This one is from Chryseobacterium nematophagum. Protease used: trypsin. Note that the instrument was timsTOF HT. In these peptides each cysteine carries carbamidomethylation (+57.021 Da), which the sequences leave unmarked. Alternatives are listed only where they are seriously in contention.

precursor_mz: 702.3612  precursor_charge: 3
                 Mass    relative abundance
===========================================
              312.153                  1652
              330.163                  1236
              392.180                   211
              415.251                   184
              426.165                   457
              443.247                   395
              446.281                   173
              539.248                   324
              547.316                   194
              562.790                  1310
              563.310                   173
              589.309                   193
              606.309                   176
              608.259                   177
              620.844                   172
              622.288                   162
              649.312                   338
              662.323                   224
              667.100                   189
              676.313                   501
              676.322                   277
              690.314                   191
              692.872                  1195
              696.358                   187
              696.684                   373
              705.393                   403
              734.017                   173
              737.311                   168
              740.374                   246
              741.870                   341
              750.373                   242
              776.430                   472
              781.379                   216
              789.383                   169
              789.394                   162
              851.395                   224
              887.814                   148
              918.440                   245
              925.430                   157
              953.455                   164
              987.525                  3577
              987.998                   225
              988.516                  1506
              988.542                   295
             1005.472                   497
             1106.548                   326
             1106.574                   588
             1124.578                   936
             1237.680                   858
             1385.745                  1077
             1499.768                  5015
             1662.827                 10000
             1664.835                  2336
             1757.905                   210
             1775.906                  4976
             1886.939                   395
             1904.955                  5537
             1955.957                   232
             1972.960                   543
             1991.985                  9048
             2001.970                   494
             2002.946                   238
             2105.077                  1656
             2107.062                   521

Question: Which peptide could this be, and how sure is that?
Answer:
#1 ISELYDFIHPNASATATVR (secure, 99%)

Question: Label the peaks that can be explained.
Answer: b3-H2O at 312.153; b3 at 330.163; internal-LYD at 392.180; internal-YDF at 426.165; b4 at 443.247; y4 at 446.281; internal-LYDF at 539.248; y5 at 547.316; y11++ at 562.790; b5 at 606.309; y13++ at 692.872; precursor-H2O+++ at 696.358; precursor-NH3+++ at 696.684; y7 at 705.393; y14-NH3++ at 741.870; y14++ at 750.373; y8 at 776.430; y10 at 987.525; y18-NH3++ at 987.998; y11-H2O at 1106.574; y11 at 1124.578; y12 at 1237.680; y14 at 1499.768; y15 at 1662.827; y16-H2O at 1757.905; y16 at 1775.906; y17-H2O at 1886.939; y17 at 1904.955; y18 at 1991.985; precursor at 2105.077

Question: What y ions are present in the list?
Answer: y4, y5, y7, y8, y10, y11, y12, y13, y14, y15, y16, y17 and y18.

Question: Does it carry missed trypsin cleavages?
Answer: The peptide contains none.

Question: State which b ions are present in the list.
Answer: b3, b4 and b5.

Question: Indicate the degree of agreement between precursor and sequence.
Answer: The m/z should be 702.3602 in theory, so the error is +1.4 ppm.